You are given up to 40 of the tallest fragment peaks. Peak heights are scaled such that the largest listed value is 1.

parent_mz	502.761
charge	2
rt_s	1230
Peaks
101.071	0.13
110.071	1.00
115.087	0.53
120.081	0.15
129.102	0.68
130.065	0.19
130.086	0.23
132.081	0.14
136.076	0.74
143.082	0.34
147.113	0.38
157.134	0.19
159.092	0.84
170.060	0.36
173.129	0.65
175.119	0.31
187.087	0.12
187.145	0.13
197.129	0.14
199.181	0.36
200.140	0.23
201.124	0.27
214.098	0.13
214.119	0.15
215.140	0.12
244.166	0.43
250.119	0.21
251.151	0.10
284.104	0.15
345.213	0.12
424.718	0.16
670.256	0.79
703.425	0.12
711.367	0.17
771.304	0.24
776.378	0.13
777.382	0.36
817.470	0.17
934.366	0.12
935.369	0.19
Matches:
#1 [+43.0058]-IHSLYSNK (confidence 0.35)
Precursor neutral mass: 1003.507 Da
Peaks accounted for:
* 110.071 = H immonium
* 129.102 = a1
* 130.086 = y1-NH3
* 136.076 = Y immonium
* 147.113 = y1
* 424.718 = y7²⁺
* 711.367 = y6

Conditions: The protease used was trypsin. Acquired with HCD fragmentation.